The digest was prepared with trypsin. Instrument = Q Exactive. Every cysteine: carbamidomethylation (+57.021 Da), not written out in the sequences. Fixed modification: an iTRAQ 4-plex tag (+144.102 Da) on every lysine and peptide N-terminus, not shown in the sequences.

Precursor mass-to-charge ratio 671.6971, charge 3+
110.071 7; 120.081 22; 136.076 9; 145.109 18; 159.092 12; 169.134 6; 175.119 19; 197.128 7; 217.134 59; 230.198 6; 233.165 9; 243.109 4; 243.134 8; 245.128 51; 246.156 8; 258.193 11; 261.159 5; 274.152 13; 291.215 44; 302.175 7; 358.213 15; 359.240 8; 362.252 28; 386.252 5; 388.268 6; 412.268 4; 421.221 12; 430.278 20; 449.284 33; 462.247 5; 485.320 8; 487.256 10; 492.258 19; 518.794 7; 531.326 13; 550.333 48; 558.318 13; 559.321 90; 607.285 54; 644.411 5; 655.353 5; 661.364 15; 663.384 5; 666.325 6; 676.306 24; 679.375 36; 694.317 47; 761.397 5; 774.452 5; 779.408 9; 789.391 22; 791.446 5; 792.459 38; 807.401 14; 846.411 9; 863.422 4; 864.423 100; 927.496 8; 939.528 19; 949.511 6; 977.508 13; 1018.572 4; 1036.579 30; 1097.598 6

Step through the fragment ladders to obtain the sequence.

A neutral mass of 2012.069 Da follows from the precursor at m/z 671.6971 with charge 3+.

y-ion series, C-terminus onward, starting at 19.018 (water plus a proton):
y1 291.215: +272.197 = K(+144.10)
y2 362.252: +71.037 = A
y3 449.284: +87.032 = S
y4 550.333: +101.049 = T
y5 679.375: +129.042 = E
y6 792.459: +113.084 = L/I
y7 939.528: +147.069 = F
y8 1036.579: +97.051 = P
Subtracting the last y ion from MH+: 976.50 = an unassigned stretch

Stepping through the b ions from the N-terminus, beginning from a proton (1.007):
b1 274.152: +273.145 = E with the terminal +144.10
b2 421.221: +147.069 = F
b3 492.258: +71.037 = A
b4 607.285: +115.027 = D
b5 694.317: +87.032 = S
b6 807.401: +113.084 = L/I
b7 864.423: +57.022 = G
b8 977.508: +113.085 = L/I

This spectrum was matched to EFADSLGIPFLETSAK, which has a computed mass of 2012.071 Da. The mass differences alone cannot distinguish L from I.

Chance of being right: 99%
Peak labels:
mz,ion
120.081,imm. F
145.109,tag ion
217.134,int PF-CO
233.165,int FL-CO
243.134,int LE
245.128,int PF
246.156,a1
261.159,int FL
274.152,b1
291.215,y1
358.213,int IPF
362.252,y2
421.221,b2
449.284,y3
487.256,int PFLE
492.258,b3
518.794,y8 2+
550.333,y4
607.285,b4
661.364,y5-H2O
666.325,a5
676.306,b5-H2O
679.375,y5
694.317,b5
774.452,y6-H2O
779.408,a6
789.391,b6-H2O
792.459,y6
807.401,b6
846.411,b7-H2O
864.423,b7
939.528,y7
949.511,a8
977.508,b8
1018.572,y8-H2O
1036.579,y8